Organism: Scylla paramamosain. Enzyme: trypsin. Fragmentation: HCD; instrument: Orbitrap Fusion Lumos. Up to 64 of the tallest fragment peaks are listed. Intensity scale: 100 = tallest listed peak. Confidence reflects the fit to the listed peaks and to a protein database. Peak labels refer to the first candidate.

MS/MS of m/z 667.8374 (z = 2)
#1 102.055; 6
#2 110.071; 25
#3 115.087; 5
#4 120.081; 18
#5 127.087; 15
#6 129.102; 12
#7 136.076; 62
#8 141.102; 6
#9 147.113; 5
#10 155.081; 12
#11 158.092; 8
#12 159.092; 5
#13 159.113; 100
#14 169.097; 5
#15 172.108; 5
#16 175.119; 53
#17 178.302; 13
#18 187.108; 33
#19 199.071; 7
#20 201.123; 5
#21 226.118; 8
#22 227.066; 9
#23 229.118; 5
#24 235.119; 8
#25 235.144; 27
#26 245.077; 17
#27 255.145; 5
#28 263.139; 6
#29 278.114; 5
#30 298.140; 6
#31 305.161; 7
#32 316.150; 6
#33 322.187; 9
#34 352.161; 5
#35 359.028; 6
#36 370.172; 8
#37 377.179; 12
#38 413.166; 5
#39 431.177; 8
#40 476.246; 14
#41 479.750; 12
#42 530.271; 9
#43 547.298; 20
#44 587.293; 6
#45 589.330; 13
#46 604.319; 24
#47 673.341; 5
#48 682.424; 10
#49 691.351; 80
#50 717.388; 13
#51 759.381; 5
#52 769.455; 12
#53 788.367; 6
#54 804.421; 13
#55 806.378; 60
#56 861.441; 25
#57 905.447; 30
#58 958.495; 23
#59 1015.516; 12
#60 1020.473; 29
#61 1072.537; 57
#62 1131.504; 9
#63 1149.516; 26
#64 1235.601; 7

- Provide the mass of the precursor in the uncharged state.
  1333.660 Da, found by subtracting 1.00728 from the m/z and multiplying the difference by 2.

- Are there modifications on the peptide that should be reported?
  No, none to report.

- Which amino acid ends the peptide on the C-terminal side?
  Residue: arginine (R).

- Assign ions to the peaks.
  175.119 [y1 +R], 476.246 [y4 +VSD], 589.330 [y5 +L], 717.388 [y6 +Q], 804.421 [y7 +S], 861.441 [y8 +G], 479.750 [y9++ +P], 1015.516 [y10 +G], 1072.537 [y11 +G], 1235.601 [y12 +Y], 263.139 [b2 +VY], 377.179 [b4 +GG], 958.495 [b10], 158.092 [y1-NH3], 235.144 [a2], 278.114 [internal-YGG], 370.172 [internal-PGSQ], 136.076 [immonium Y]

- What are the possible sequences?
  VYGGPGSQLVSDR
ID confidence: 99%

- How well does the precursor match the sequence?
  The mass error is -1.8 ppm, as the calculated m/z is 667.8386.

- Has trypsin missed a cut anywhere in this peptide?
  Count: 0.